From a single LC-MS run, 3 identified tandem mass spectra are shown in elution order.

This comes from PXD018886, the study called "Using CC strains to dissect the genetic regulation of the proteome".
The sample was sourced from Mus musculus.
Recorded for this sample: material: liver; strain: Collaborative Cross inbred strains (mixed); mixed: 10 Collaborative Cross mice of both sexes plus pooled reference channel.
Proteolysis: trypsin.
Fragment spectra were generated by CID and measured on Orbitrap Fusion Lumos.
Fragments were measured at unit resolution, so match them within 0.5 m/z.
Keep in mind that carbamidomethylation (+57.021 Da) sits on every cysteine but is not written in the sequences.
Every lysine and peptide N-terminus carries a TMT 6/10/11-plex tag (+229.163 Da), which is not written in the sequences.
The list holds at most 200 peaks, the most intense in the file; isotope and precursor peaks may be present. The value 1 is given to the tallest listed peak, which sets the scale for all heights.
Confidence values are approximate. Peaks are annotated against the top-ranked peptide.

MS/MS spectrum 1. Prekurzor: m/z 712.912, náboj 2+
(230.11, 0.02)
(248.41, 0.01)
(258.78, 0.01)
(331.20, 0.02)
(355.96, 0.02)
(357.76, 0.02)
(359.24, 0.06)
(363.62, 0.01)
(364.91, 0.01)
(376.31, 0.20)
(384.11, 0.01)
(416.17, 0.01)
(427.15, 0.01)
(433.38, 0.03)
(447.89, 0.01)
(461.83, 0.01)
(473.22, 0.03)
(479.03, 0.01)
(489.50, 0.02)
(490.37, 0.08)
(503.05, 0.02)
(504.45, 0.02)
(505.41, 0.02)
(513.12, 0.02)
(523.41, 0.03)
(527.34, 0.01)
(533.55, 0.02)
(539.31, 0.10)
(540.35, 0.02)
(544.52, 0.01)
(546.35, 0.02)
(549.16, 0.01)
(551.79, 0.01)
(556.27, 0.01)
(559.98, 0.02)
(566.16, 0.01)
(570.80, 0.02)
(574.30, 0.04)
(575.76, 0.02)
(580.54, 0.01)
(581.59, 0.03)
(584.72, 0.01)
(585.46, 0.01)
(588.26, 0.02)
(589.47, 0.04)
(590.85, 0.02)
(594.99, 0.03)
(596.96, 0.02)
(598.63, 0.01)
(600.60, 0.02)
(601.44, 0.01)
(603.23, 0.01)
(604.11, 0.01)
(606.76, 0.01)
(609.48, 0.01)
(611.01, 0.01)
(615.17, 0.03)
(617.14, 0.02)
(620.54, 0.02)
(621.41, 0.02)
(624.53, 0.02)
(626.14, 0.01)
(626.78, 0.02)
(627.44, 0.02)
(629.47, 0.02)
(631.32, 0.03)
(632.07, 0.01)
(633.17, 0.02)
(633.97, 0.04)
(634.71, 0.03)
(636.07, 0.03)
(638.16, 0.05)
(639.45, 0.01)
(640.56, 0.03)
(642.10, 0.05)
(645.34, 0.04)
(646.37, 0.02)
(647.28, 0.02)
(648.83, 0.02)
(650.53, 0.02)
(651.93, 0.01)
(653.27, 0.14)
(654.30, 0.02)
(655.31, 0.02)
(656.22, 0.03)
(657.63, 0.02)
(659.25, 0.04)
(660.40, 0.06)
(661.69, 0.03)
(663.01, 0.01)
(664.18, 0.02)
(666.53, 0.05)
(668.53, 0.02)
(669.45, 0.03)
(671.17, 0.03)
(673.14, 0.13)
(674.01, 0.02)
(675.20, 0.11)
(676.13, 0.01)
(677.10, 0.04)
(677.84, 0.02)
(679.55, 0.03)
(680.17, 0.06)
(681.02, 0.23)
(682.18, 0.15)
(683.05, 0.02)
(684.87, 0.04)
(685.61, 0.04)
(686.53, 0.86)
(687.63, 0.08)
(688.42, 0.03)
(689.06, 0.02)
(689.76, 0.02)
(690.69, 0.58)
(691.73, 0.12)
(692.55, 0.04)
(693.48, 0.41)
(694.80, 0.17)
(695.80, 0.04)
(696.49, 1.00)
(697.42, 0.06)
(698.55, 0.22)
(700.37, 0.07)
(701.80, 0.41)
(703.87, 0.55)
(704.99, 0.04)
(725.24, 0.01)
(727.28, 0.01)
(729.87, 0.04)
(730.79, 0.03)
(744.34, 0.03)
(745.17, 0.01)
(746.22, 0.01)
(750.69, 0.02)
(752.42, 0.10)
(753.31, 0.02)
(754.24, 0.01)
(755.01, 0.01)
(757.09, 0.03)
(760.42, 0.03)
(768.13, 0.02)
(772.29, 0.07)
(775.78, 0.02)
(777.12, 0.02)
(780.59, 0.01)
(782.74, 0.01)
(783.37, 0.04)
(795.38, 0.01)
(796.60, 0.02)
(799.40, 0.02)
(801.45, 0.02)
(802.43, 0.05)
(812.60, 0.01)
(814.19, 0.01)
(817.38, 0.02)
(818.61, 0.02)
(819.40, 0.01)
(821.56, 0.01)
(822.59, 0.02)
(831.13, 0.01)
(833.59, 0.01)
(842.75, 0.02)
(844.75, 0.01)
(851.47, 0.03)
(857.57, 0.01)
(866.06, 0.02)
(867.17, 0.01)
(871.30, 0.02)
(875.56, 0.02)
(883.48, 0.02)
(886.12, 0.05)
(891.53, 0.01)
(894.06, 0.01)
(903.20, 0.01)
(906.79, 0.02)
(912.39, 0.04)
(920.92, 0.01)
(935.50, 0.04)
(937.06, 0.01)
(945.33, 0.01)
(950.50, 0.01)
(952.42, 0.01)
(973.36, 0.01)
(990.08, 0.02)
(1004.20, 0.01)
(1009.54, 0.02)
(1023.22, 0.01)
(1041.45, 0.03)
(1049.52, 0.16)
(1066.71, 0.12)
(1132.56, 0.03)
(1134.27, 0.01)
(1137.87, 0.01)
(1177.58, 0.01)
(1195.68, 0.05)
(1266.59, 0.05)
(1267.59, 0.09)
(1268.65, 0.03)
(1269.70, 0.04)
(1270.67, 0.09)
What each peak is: 376.31 y1+ +K; 433.38 y2+ +G; 490.37 y3+ +G; 653.27 y4+ +Y; 752.42 y5+ +V; 851.47 y6+ +V; 1009.54 y8+ +GT; 1066.71 y9+ +G; 574.30 b4+; 673.14 b5+ +V; 772.29 b6+ +V; 1049.52 b9+ +YGG; 331.20 a1+; 703.87 prec-H2O++; 654.30 y4+ isotope; 674.01 b5+ isotope; 753.31 y5+ isotope
Hits:
1) Q(deam)GGTVVYGGK | 99%
Mods: deamidation on Q1
Monoisotopic mass: 1423.8077 Da
Protein: Alpha-aminoadipic semialdehyde dehydrogenase (Aldh7a1, Q9DBF1)
Protein's organism: Mus musculus
Measured neutral mass: 1423.809 Da

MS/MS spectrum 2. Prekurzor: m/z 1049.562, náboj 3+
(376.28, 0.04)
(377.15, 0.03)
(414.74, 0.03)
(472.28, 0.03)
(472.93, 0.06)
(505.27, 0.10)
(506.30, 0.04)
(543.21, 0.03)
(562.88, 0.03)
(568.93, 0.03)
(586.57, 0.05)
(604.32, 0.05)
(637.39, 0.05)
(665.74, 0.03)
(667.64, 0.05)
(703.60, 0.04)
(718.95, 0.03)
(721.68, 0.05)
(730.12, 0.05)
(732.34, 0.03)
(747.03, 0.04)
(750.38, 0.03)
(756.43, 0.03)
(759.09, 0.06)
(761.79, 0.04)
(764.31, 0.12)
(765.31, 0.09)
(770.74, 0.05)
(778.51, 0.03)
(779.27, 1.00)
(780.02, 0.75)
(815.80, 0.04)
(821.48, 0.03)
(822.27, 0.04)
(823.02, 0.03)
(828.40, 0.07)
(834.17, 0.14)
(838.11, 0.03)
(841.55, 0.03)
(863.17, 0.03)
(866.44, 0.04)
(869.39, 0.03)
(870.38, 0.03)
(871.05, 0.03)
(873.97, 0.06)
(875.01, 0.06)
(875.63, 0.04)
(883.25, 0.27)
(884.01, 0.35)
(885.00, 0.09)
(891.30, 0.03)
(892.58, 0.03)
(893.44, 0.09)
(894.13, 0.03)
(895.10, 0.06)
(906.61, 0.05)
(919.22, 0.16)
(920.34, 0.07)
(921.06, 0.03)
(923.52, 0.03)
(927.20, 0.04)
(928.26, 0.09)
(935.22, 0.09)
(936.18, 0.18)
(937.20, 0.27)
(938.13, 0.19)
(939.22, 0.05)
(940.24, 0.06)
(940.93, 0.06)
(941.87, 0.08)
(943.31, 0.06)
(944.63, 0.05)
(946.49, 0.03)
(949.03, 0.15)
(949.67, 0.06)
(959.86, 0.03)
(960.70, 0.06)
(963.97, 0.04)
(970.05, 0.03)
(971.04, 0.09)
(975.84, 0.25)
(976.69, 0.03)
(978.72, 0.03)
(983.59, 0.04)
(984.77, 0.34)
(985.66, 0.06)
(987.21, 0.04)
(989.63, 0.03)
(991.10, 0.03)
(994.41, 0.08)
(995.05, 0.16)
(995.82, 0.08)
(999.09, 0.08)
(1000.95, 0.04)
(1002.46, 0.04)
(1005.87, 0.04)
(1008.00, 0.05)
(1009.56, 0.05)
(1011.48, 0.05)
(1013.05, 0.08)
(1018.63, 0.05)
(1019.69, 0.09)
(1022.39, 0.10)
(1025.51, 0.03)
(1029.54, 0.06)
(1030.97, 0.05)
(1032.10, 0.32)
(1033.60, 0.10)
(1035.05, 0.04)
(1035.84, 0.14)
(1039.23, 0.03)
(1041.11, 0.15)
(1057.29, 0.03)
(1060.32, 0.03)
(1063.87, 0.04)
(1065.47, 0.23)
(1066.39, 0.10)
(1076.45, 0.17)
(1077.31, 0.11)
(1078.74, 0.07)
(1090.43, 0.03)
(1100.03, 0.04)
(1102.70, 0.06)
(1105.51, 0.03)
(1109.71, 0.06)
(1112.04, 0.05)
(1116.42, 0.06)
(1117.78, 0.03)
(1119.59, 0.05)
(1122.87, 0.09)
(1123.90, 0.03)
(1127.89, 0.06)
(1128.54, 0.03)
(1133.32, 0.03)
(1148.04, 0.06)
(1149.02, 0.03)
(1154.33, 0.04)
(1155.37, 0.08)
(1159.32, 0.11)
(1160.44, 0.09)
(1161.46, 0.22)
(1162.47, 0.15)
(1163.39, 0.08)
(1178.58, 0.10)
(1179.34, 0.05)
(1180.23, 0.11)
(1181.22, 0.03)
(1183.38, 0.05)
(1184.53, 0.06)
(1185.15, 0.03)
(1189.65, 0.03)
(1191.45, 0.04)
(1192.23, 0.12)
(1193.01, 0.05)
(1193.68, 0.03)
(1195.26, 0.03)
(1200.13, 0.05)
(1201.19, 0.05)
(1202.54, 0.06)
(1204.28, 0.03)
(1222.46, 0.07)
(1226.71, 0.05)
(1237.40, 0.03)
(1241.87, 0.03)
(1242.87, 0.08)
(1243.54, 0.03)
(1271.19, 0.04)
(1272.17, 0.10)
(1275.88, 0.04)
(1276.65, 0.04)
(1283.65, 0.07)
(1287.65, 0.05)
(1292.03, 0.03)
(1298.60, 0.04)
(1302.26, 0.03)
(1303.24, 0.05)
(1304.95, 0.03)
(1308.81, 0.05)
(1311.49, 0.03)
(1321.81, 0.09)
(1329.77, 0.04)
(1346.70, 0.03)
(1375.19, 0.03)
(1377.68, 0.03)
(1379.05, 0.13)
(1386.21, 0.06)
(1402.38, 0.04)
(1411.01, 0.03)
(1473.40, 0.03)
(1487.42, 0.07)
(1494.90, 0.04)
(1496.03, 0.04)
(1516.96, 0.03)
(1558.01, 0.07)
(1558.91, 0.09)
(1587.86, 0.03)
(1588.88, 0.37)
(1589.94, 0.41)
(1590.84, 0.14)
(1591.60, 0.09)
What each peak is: 376.28 y1+ +K; 505.27 y2+ +E; 604.32 y3+ +V; 764.31 y4+ +C; 893.44 y5+ +E; 994.41 y6+ +T; 1065.47 y7+ +A; 1178.58 y8+ +L; 1588.88 y12+; 543.21 b3+ +AIE; 828.40 b5+ +RE; 779.27 b12++; 884.01 b14++ +PL; 928.26 b15++ +S; 984.77 b16++ +L; 1041.11 b17++ +L; 1076.45 b18++ +A; 1032.10 b17-H2O++; 506.30 y2+ isotope; 1066.39 y7+ isotope; 1589.94 y12+ isotope
Hits:
1) AIEREDVETGLDPLSLLATECVEK at M+1 | 99%
Mods: only the fixed ones
Monoisotopic mass: 3144.6630 Da
Protein: DENN domain-containing protein 4C (Dennd4c, A6H8H2)
Protein's organism: Mus musculus
Measured neutral mass: 3145.664 Da (M+1 peak)

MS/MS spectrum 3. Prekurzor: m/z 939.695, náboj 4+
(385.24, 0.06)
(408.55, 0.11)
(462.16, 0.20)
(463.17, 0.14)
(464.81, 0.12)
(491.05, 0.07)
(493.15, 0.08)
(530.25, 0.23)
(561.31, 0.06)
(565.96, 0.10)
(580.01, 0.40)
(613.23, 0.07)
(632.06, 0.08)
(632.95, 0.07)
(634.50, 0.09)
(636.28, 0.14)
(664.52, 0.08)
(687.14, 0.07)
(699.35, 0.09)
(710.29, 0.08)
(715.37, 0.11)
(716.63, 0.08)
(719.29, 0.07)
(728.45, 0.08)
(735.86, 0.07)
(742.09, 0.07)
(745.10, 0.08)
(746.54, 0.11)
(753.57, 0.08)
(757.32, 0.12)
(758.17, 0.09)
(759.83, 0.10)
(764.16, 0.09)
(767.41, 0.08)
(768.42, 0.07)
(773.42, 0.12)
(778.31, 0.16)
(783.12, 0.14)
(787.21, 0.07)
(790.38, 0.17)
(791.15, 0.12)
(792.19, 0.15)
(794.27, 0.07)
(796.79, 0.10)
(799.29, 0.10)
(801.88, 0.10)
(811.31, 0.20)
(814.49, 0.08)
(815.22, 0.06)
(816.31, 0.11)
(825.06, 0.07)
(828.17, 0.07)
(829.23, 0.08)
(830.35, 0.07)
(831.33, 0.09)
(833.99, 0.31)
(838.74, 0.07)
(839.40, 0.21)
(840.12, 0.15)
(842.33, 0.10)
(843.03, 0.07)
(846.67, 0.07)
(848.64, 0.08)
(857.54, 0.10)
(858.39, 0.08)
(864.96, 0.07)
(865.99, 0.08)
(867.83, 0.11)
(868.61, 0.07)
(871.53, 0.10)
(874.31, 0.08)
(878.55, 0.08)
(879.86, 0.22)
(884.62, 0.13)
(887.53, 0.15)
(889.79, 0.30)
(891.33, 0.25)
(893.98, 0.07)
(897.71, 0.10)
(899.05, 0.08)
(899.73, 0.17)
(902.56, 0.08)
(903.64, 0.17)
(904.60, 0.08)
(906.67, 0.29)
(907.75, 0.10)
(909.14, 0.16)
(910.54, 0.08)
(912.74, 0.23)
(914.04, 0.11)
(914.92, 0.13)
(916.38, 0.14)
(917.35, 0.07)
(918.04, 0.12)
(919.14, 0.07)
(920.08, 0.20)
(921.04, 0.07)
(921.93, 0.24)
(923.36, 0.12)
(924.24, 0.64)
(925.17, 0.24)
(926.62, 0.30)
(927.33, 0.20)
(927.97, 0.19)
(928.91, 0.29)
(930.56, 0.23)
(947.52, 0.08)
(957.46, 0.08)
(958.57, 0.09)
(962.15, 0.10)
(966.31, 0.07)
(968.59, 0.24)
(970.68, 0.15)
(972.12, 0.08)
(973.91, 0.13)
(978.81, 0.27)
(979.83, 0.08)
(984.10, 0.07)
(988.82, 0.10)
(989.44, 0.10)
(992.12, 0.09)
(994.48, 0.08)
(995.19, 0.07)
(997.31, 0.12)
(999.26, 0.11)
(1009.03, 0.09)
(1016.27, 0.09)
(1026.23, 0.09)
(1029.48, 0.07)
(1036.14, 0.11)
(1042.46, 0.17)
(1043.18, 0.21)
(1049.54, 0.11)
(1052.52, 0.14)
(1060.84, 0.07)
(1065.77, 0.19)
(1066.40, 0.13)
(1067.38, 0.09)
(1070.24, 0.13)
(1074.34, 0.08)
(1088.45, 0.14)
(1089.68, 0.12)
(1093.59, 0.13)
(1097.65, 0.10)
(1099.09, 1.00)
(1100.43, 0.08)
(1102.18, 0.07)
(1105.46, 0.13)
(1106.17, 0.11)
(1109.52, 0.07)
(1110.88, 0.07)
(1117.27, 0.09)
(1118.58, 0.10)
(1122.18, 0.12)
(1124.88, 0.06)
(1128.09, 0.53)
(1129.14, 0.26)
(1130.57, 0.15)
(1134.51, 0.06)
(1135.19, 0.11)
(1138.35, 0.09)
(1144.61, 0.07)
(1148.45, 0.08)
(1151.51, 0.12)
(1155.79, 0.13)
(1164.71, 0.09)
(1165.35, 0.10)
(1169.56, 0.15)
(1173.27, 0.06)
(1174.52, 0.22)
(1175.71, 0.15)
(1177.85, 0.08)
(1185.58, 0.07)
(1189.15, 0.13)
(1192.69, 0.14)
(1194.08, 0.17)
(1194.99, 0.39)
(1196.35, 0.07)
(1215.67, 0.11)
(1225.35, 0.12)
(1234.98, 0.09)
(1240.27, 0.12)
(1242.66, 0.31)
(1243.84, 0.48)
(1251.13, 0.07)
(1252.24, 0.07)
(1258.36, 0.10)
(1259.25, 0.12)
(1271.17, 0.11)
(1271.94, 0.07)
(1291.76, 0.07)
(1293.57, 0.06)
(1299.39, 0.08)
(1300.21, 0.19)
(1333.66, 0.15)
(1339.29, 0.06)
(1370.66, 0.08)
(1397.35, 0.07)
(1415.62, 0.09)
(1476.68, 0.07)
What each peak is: 462.16 y4+; 561.31 y5+ +V; 1093.59 y9+; 1242.66 y22++; 580.01 b8++; 972.12 b15++; 1258.36 b21++; 926.62 b23+++ +FD
Hits:
1) FDEHGIMVLGCGPYHIGSSVEFDWCAVSSIR at M+1 | 99%
Mods: only the fixed ones
Monoisotopic mass: 3753.7581 Da
Protein: Carbamoyl-phosphate synthase [ammonia], mitochondrial (Cps1, Q8C196)
Protein's organism: Mus musculus
Measured neutral mass: 3754.751 Da (M+1 peak)